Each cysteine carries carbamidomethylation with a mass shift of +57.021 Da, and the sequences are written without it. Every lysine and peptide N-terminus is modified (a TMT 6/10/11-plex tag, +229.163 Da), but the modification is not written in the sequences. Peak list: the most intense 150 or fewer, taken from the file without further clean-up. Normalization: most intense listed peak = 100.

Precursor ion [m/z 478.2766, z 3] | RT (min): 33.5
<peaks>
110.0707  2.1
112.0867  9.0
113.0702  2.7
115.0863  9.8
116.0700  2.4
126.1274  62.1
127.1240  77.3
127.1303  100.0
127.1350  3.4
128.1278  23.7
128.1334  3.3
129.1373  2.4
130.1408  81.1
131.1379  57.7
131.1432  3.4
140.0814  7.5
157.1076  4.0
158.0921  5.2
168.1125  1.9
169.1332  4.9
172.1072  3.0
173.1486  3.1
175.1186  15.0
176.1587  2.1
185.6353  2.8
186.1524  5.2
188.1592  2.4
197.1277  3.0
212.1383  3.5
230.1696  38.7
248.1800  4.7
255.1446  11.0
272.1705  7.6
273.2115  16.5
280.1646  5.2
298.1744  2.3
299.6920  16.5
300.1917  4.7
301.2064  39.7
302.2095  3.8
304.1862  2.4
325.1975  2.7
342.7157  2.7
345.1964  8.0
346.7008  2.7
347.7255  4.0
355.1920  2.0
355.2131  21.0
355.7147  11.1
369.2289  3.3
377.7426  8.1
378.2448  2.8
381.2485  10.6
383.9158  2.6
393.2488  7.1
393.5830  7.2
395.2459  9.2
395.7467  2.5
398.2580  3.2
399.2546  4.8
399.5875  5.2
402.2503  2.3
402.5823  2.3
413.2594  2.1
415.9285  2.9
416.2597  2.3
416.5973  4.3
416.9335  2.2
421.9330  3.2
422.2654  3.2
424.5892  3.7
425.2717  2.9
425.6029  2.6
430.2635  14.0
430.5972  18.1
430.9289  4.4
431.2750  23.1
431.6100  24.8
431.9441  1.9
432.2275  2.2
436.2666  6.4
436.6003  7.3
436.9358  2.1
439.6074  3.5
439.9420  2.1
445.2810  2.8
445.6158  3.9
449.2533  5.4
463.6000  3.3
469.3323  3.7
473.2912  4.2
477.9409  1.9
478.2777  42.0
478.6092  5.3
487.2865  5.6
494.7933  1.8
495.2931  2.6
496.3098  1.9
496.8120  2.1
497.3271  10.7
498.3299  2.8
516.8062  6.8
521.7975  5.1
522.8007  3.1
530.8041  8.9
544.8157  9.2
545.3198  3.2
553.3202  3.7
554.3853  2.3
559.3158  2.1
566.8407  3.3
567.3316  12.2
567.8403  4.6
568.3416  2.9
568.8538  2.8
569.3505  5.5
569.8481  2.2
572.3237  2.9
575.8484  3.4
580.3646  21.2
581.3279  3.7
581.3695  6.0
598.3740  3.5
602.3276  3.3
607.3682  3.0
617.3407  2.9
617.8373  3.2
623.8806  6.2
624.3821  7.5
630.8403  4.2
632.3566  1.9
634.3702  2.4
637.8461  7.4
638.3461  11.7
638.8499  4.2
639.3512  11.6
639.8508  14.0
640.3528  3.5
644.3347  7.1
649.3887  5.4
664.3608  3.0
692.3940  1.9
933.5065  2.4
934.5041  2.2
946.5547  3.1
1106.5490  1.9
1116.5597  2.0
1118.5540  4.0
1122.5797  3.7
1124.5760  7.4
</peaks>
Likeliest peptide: DSKPSSTPR, probability 0.99
Modified residues: only the fixed ones; Error: -0.5 ppm; Intensity explained: 49%; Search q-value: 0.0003; Taxon: Homo sapiens; Measured neutral mass: 1431.808 Da
Fragment matches: 112.0867 = R-NH3 immonium, 126.1274 = reporter ion, 127.1240 = reporter ion, 127.1303 = reporter ion, 127.1350 = reporter ion, 128.1278 = reporter ion, 128.1334 = reporter ion, 129.1373 = reporter ion, 130.1408 = reporter ion, 131.1379 = reporter ion, 131.1432 = reporter ion, 157.1076 = y1-H2O+, 158.0921 = y1-NH3+, 175.1186 = y1+, 230.1696 = tag ion, 255.1446 = y2-NH3+, 272.1705 = y2+, 345.1964 = b1+, 395.2459 = b3++, 395.7467 = b3++ iso1, 432.2275 = b2+, 478.2777 = parent+++, 478.6092 = parent+++ iso1, 487.2865 = b5++, 521.7975 = b6-H2O++, 530.8041 = b6++, 544.8157 = y8++, 545.3198 = y8++ iso1, 572.3237 = b7-H2O++, 581.3279 = b7++, 644.3347 = y6+

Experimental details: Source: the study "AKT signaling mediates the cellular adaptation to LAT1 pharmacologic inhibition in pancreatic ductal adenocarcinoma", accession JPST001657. The sample comes from Homo sapiens. Enzyme: trypsin. Recorded on Q Exactive.